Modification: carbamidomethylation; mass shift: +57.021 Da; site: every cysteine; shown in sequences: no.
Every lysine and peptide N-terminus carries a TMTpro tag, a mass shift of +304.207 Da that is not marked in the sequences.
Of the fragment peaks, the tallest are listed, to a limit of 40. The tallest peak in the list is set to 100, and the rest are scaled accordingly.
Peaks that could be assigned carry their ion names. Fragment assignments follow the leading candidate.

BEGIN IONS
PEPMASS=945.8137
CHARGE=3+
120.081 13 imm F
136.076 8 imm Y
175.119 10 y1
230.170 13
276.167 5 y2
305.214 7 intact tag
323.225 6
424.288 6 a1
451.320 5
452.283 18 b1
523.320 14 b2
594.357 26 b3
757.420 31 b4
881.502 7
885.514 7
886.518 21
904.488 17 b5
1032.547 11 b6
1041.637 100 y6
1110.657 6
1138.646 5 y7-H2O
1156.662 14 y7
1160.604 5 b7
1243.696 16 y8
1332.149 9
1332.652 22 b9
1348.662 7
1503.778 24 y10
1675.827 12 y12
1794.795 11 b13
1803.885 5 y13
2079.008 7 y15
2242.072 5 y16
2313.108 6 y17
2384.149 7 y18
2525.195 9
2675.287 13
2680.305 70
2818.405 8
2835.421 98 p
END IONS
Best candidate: FAAYFQQGDMESN[Deamidated]GKYITR
Probability: 0.99
Matched intensity: 74%; Backbone bonds with an ion: 13 of 18; Taxon: Python bivittatus; Order not shown by the fragments: G8-D9, M10-E11, G14-I17

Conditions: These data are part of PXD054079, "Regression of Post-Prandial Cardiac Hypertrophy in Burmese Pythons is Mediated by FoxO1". Taxonomy: Python bivittatus. The sample: material: heart ventricle tissue; mixed: pooled feeding timepoints (TMT multiplex). enzyme=trypsin. MS/MS acquired on Q Exactive HF-X. The software merged each recognised isotope cluster into one peak at charge 1.